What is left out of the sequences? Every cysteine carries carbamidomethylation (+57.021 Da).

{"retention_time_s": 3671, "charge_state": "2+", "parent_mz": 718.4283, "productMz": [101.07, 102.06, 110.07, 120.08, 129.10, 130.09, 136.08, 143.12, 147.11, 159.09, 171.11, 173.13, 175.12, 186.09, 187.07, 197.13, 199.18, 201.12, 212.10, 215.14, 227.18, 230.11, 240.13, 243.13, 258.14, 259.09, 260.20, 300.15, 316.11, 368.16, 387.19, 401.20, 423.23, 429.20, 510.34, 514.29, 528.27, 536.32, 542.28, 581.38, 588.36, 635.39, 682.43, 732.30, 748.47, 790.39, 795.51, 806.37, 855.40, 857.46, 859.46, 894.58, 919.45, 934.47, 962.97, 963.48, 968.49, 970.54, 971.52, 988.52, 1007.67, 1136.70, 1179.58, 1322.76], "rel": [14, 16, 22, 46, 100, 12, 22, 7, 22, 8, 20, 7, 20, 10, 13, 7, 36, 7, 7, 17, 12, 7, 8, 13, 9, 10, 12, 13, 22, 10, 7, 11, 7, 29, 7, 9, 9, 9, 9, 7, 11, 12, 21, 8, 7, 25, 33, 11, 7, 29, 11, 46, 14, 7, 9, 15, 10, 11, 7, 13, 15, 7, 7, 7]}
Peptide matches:
1) IGEEIVITAHILK	99%
Precursor mass error: -1.8 ppm | Explained intensity: 45% | Source protein: Acyl-coenzyme A thioesterase 13 (Acot13, Q9CQR4) | Precursor neutral mass: 1434.842 Da
Assigned peaks: 102.06 E immonium, 110.07 H immonium, 129.10 y1-H2O, 130.09 y1-NH3, 143.12 a2, 147.11 y1, 171.11 b2, 260.20 y2, 300.15 b3, 316.11 GEE internal, 401.20 a4, 423.23 ITAH internal, 429.20 b4, 510.34 y4, 514.29 a5, 542.28 b5, 581.38 y5, 682.43 y6, 795.51 y7, 894.58 y8, 1136.70 y10, 1322.76 y12

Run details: The specimen is from Mus musculus. The digesting enzyme was trypsin. The peptide ions were fragmented by HCD; the mass spectrometer was Q Exactive HF.